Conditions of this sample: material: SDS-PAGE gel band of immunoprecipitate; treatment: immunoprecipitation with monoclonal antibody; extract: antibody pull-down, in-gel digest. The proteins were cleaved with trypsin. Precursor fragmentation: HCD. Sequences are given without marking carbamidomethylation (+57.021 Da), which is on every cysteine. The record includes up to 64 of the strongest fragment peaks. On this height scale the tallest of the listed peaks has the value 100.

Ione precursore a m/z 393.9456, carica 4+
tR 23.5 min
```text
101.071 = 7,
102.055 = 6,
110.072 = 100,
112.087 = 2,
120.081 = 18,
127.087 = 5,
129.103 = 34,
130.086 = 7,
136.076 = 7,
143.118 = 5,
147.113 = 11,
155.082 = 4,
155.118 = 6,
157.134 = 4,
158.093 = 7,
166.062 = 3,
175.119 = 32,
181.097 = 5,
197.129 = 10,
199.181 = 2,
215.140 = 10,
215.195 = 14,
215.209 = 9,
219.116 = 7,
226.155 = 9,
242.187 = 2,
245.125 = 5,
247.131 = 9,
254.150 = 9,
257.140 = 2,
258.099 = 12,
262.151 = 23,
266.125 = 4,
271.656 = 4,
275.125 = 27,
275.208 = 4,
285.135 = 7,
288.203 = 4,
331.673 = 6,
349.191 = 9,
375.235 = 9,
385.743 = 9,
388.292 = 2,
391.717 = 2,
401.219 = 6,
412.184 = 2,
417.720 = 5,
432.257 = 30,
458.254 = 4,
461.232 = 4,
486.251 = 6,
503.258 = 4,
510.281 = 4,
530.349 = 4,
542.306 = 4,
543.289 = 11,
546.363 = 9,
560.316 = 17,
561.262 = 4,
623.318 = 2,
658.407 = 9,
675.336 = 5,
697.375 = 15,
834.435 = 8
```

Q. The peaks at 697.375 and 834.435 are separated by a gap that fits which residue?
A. The gap amounts to 137.060; the matching residue is histidine (H) at residue mass 137.059.

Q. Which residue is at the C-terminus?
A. Arginine, symbol R.

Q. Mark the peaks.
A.
y1 +R	175.119
y2 +S	262.151
y3 +L	375.235
y4 +G	432.257
y5 +Q	560.316
y6 +H	697.375
y6(2+)	349.191
y7 +H	834.435
y7(2+)	417.720
y8(2+) +H	486.251
y1-NH3	158.093
y2-NH3	245.125
y5-H2O	542.306
y5-NH3	543.289
y5-H2O(2+)	271.656
b3-CH4SO	254.150
b4-CH4SO	401.219
b6-CH4SO	675.336
HH-CO internal	247.131
FH-CO internal	257.140
HQ internal	266.125
HH internal	275.125
FH internal	285.135
HHH internal	412.184
Q immonium	101.071
H immonium	110.072
R-NH3 immonium	112.087
F immonium	120.081

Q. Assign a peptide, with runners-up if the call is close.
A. M[+15.9949]GLFHHHHQGLSR
Confidence: 99%
Alternatives: -